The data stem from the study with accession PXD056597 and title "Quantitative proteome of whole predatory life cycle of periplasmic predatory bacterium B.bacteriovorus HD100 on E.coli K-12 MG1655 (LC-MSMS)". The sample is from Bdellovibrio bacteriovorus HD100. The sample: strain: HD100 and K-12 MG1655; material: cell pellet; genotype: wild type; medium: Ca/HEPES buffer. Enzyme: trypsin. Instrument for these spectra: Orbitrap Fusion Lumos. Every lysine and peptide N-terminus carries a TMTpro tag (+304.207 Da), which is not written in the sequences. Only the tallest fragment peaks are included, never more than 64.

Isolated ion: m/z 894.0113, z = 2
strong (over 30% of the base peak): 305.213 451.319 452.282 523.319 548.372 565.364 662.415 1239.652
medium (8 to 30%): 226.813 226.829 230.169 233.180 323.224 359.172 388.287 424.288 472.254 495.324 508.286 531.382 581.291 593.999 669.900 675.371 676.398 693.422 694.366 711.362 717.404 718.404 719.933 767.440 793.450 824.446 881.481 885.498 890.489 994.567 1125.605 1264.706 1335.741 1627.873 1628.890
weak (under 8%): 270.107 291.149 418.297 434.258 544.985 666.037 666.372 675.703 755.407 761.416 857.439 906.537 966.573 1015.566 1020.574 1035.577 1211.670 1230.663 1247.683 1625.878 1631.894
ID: FAPFNLMNPK (prob. 99%)
Formula: C72[13C]14H133N15[15N]4O19S
Mass error: -0.9 ppm
Backbone bonds with an ion: 8 of 9
Protein: protein-glutamate O-methyltransferase (cheR, Q6MHS2)
Protein positions: 213-222
Species: Bdellovibrio bacteriovorus
Order not shown by the fragments: P3-F4
Matched peaks: 305.213 = whole tag, 359.172 = PFN internal, 424.288 = a_1+, 451.319 = y_1+, 452.282 = b_1+, 472.254 = PFNL internal, 495.324 = a_2+, 523.319 = b_2+, 548.372 = y_2+, 662.415 = y_3+, 767.440 = b_4+, 793.450 = y_4+, 881.481 = b_5+, 885.498 = precursor-NH3++, 906.537 = y_5+, 966.573 = a_6+, 994.567 = b_6+, 1020.574 = y_6+, 1125.605 = b_7+, 1239.652 = b_8+, 1247.683 = y_8-NH3+, 1264.706 = y_8+, 1335.741 = y_9+